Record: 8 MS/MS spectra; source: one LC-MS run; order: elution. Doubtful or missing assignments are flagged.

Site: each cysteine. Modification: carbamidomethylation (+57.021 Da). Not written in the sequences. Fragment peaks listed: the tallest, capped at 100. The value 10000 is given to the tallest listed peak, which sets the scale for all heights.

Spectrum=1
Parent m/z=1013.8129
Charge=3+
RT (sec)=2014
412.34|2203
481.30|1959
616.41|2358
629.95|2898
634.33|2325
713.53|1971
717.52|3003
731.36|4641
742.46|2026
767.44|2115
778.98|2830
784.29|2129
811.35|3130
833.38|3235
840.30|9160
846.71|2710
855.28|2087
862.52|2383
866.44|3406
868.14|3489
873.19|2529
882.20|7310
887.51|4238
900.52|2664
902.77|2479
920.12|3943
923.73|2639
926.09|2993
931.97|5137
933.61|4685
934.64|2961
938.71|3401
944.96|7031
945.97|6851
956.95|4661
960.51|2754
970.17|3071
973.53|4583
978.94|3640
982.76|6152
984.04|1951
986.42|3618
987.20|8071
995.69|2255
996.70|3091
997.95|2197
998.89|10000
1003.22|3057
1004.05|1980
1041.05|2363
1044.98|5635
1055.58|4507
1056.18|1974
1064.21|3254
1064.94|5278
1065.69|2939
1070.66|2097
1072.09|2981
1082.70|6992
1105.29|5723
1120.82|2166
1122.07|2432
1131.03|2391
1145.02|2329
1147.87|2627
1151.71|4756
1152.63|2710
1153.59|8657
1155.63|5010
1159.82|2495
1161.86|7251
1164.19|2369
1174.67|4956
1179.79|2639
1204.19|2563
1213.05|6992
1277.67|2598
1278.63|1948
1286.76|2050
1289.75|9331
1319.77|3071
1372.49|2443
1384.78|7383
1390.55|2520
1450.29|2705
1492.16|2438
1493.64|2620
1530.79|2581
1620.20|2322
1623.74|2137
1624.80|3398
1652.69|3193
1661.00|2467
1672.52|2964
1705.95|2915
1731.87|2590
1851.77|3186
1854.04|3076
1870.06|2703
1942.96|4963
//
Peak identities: 616.41 is y5, 731.36 is y6 +D, 933.61 is y8 +SD, 1070.66 is y9 +H, 811.35 is y14++, 840.30 is y15++ +G, 944.96 is y17++ +PL, 1131.03 is y20++ +TRD, 1174.67 is y21++ +S, 1151.71 is b10, 1319.77 is b24++, 713.53 is y6-H2O, 862.52 is b8-H2O, 926.09 is b17-H2O++, 846.71 is y7 or b23+++, 934.64 is y8 iso1, 1152.63 is b10 iso1
Best candidate: FTSQDLSTRDPLGAYSETHSDDITQVR
Reliability: secure
Close rivals: -

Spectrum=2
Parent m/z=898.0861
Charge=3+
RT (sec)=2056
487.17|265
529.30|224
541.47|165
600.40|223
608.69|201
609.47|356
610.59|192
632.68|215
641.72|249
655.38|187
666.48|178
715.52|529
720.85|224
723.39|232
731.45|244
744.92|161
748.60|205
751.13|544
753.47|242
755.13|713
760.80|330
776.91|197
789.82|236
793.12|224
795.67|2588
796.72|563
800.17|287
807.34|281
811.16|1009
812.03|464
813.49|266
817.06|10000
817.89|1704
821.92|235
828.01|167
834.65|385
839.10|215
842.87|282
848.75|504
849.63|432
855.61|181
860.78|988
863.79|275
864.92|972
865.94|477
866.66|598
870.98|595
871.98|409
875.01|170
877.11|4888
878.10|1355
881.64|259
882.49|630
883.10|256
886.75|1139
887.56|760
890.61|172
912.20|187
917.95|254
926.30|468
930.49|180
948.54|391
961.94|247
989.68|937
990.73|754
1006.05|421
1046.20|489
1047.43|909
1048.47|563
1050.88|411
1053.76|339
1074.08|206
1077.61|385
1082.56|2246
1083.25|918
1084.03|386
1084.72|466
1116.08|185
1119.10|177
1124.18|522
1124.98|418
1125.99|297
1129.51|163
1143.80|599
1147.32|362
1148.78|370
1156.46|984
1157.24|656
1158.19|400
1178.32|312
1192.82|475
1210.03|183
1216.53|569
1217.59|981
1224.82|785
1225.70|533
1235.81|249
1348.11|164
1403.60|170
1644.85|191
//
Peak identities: 731.45 is y6, 753.47 is y13++, 882.49 is y15++ +EE, 989.68 is y17++ +TI, 1047.43 is y18++ +D, 1156.46 is y20++ +M(ox)A, 817.06 is y21+++ +H, 860.78 is y22+++ +M, 600.40 is b5, 811.16 is y21-H2O+++ or y21-NH3+++, 1082.56 is b19++ or y19++
Best candidate: LMHM(ox)ADTIEEGTMPKEMSDIIQR
Reliability: favoured
Close rivals: LM(ox)HMADTIEEGTMPKEMSDIIQR [outside chance]
The fragments leave the site open.

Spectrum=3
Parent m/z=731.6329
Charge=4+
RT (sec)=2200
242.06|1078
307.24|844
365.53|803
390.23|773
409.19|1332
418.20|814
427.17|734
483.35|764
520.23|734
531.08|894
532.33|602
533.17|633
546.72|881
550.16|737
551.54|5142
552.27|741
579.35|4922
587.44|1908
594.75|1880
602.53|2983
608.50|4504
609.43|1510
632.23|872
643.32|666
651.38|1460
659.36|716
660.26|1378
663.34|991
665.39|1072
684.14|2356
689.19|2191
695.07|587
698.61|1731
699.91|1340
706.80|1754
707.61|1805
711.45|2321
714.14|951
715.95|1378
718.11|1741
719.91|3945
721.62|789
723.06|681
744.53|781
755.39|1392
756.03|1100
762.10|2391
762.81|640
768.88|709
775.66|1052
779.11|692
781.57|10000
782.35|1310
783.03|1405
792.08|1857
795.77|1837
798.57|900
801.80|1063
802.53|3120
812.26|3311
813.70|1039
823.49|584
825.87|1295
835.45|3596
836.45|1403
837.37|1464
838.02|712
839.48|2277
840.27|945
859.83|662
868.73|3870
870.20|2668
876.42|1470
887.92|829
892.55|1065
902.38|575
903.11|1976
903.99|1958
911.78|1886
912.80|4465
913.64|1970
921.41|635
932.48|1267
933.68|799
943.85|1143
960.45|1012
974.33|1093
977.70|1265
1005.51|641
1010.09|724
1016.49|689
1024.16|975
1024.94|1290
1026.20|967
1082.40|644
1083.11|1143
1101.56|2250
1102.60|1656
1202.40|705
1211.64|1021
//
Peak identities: 409.19 is y3 +SFR, 876.42 is y8, 1101.56 is y10 +PQ, 912.80 is y17++, 706.80 is b13++, 755.39 is b14++ +P, 812.26 is b15++ +L, 579.35 is b16+++ +L, 608.50 is b17+++ +S, 868.73 is b16++ or y16++, 1102.60 is y10 iso1
Best candidate: DGM(ox)QKRPGTLSPQPLLSPQDPAALSFR
Reliability: secure
Close rivals: -

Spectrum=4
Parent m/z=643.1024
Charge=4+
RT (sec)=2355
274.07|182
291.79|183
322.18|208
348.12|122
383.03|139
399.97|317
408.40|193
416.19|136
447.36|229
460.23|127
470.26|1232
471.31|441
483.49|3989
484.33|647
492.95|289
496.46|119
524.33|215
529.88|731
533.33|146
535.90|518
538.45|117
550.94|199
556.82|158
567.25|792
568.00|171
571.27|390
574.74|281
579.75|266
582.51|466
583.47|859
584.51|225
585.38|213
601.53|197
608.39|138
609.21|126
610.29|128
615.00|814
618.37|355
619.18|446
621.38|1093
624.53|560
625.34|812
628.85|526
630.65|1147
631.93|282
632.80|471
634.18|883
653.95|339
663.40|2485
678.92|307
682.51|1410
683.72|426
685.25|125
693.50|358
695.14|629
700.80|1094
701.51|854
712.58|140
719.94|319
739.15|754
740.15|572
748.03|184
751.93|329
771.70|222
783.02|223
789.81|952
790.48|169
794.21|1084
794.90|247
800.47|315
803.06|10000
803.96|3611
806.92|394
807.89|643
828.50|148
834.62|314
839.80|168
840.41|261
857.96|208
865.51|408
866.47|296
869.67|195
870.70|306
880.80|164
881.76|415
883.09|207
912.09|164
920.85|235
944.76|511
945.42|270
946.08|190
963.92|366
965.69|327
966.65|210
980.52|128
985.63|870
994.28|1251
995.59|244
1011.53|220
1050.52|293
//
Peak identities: 470.26 is y4, 583.47 is y5 +L, 682.51 is y6 +V, 965.69 is y8 +PW, 483.49 is y8++, 834.62 is y14++, 803.06 is b15++, 994.28 is b18++ +PWV, 663.40 is b18+++, 700.80 is b19+++ +L, 471.31 is y4 iso1, 584.51 is y5 iso1, 966.65 is y8 iso1
Best candidate: KVNLGVGAYRTDDSQPWVLPVVR
Reliability: secure
Close rivals: -

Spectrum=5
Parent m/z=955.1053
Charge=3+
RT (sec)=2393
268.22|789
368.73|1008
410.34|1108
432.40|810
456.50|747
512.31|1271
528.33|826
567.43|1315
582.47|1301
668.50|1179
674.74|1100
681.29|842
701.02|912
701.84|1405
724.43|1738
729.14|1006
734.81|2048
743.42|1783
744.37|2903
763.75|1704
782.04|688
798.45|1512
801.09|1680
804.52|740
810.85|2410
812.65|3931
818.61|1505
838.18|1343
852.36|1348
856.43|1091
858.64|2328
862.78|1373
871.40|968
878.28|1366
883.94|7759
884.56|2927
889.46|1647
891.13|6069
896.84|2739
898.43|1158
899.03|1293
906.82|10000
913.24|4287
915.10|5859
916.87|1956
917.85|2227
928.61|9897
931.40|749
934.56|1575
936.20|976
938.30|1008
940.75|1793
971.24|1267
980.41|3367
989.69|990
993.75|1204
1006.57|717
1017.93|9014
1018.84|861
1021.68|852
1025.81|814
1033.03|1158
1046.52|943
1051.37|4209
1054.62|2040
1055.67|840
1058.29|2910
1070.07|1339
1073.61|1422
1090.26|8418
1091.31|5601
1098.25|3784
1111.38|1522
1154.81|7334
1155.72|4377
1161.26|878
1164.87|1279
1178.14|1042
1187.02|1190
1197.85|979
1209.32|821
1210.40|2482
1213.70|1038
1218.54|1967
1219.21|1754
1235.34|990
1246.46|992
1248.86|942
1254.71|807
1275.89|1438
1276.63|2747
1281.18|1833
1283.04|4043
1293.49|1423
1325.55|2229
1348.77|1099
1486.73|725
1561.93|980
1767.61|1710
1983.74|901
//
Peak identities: 432.40 is y3 +EQR, 701.02 is y11++, 744.37 is y12++ +S, 1090.26 is y18++, 1154.81 is y19++ +E, 1218.54 is y20++ +Q, 812.65 is y20+++, 931.40 is y24+++, 889.46 is b9, 1281.18 is b23++, 871.40 is b9-H2O, 801.09 is y13++ or b15++, 1246.46 is y10-NH3 or b12-NH3
Best candidate: AGSPDQEGFFNLLSHVQGDRM(ox)EEQR
Reliability: probable
Close rivals: -

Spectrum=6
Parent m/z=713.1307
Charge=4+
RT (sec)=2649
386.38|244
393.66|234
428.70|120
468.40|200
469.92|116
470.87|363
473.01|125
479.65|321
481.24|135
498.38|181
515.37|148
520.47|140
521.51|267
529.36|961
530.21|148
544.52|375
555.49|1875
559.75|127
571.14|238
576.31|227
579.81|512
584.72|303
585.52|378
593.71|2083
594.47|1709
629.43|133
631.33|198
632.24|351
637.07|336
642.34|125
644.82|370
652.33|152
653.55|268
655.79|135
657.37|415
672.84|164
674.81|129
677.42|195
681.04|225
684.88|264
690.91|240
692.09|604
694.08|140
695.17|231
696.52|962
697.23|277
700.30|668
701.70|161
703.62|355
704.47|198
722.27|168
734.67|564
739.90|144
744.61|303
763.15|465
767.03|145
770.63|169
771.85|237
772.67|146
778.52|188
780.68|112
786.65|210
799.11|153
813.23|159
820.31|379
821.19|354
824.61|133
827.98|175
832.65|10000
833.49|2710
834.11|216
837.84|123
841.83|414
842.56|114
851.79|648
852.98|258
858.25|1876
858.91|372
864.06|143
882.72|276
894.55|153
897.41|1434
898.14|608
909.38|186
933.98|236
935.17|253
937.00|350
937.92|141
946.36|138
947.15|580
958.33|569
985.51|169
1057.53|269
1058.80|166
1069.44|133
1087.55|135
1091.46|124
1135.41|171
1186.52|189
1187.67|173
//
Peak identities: 544.52 is y5, 734.67 is y14++, 832.65 is y16++ +PV, 555.49 is y16+++, 897.41 is y17++ +E, 858.25 is y24+++, 958.33 is b8, 1057.53 is b9 +V, 529.36 is b9++, 593.71 is b10++ +E
Best candidate: DYIDHVSQVEPVDGVVLVDPELVKGK
Reliability: probable
Close rivals: -

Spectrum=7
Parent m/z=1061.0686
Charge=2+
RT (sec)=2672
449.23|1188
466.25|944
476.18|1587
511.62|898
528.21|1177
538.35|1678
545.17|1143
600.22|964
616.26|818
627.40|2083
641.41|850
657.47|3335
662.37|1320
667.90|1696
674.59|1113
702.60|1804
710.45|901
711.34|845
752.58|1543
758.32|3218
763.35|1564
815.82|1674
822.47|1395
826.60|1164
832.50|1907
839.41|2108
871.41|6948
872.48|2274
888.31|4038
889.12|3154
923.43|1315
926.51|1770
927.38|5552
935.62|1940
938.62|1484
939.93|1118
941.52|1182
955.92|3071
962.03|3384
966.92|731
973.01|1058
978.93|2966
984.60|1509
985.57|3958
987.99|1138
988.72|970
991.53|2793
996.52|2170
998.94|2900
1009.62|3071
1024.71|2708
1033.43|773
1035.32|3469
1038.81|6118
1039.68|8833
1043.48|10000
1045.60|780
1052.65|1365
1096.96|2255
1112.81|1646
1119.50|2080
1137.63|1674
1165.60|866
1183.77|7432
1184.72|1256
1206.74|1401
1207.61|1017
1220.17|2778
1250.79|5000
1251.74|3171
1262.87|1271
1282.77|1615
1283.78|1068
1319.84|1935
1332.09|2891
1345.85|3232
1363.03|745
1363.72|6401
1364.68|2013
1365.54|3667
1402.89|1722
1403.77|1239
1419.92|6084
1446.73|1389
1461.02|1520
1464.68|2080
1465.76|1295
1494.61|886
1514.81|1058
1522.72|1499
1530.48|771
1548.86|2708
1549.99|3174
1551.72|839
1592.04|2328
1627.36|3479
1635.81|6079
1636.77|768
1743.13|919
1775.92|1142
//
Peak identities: 657.47 is y6, 758.32 is y7 +T, 871.41 is y8 +L, 984.60 is y9 +L, 1112.81 is y10 +Q, 1183.77 is y11 +A, 1282.77 is y12 +V, 1419.92 is y13 +H, 710.45 is y13++, 1548.86 is y14 +E, 1775.92 is y16 +QV, 962.03 is y17++ +F, 839.41 is b7, 938.62 is b8 +V, 1009.62 is b9 +A, 1137.63 is b10 +Q, 1250.79 is b11 +L, 1363.72 is b12 +L, 1635.81 is b15 +TGN, 1402.89 is y13-NH3, 822.47 is b7-NH3, 991.53 is b9-H2O, 1345.85 is b12-H2O, 872.48 is y8 iso1, 1184.72 is y11 iso1, 1251.74 is b11 iso1, 1283.78 is y12 iso1, 1364.68 is b12 iso1, 1403.77 is y13-NH3 iso1, 1549.99 is y14 iso1, 1636.77 is b15 iso1
Best candidate: TPFQVEHVAQLLTGNPELK
Reliability: secure
Close rivals: -

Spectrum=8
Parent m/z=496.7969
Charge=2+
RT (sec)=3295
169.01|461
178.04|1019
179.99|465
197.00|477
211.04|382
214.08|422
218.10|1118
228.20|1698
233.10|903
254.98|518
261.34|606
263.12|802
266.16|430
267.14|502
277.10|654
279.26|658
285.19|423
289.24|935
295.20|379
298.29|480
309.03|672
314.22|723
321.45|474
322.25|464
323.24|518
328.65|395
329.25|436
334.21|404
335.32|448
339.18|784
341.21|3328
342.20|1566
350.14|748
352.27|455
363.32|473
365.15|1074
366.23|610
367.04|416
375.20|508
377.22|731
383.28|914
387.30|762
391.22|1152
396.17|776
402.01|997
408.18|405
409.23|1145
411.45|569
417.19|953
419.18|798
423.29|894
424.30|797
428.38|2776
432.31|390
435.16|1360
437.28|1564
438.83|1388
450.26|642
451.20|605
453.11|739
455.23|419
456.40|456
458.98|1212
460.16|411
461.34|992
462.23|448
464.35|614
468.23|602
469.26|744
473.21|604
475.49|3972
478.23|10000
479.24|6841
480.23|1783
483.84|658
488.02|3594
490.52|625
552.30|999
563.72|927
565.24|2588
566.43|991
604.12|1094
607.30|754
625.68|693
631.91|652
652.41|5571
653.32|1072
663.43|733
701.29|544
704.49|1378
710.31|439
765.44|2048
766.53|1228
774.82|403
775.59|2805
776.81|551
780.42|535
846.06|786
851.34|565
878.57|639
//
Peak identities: 652.41 is y6, 765.44 is y7 +I, 383.28 is y7++, 228.20 is b2 +LN, 341.21 is b3 +I, 211.04 is b2-NH3, 323.24 is b3-H2O, 428.38 is y4 or b4, 565.24 is b5 or y5, 488.02 is parent-H2O++, 653.32 is y6 iso1, 766.53 is y7 iso1
Best candidate: LNISHAPLK
Reliability: secure
Close rivals: -

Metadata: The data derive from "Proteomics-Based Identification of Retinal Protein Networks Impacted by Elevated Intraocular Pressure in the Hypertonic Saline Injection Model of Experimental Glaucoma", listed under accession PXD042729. The sample derives from Rattus norvegicus. The study asks how elevated intraocular pressure changes the retina proteome in a rat model of glaucoma. Ocular hypertension was induced in male retired breeder Brown Norway rats by hypertonic saline injection into an episcleral vein, and retinae were collected three weeks later. These were compared with normotensive control retinae by label-free shotgun proteomics, with selected proteins verified by targeted PRM. Sample details: strain: Brown Norway; material: retina; health: ocular hypertension; treatment: hypertonic saline episcleral vein injection; time: 3 weeks after ocular hypertension. The peptides result from digestion with trypsin. The peptides were measured on LTQ Orbitrap Velos. Fragments were measured at unit resolution, so match them within 0.5 m/z.